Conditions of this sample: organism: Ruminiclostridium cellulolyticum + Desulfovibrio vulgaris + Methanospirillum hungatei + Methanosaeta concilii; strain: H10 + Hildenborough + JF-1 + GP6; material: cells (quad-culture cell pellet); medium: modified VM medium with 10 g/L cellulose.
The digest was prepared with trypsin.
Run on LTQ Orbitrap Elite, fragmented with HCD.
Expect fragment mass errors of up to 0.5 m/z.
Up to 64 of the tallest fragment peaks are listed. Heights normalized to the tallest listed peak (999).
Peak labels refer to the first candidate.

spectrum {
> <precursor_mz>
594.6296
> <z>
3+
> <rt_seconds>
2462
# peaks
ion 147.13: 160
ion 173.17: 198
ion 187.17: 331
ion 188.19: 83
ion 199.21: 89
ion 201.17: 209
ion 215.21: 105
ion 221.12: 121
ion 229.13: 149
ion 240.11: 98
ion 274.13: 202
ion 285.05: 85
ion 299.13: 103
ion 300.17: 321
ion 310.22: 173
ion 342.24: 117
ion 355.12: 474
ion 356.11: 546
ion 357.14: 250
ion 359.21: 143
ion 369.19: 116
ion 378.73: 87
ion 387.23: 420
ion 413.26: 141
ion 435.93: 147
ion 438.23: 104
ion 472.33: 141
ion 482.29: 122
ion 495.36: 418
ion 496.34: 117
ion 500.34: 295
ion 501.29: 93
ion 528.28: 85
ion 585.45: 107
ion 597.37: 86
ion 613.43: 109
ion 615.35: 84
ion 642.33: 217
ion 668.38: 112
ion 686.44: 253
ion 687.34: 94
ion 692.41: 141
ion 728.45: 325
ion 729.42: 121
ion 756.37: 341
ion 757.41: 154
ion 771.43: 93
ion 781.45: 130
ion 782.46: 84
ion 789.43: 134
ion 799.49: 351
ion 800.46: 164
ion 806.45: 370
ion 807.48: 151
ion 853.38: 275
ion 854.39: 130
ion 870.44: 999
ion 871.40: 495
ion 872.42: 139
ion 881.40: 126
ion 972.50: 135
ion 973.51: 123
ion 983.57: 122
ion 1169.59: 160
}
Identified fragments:
147.13: y1
173.17: a2
201.17: b2
310.22: y2
359.21: a4
369.19: b4-H2O
378.73: y7 2+
387.23: b4
435.93: y8 2+
438.23: y4
472.33: a5
482.29: b5-H2O
495.36: y5
496.34: y5 isotope
500.34: b5
501.29: b5 isotope
585.45: y11 2+ or a6
613.43: b6
642.33: y6
692.41: b14-H2O 2+
728.45: b7
729.42: b7 isotope
756.37: y7
757.41: y7 isotope
781.45: b8-H2O
782.46: b8-H2O isotope
799.49: b8
800.46: b8 isotope
853.38: y8-NH3
854.39: y8-NH3 isotope
870.44: y8
871.40: y8 isotope
983.57: y9
1169.59: y11
Rank 1: LSGEILDAINNM[Oxidation]GGAYK (99%)
PTMs: oxidation on M12; Formula: C76H124N20O27S; Precursor error: +0.2 ppm; Matched intensity: 59%; Backbone bonds with an ion: 13 of 16; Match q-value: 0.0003; Observed mass: 1780.867 Da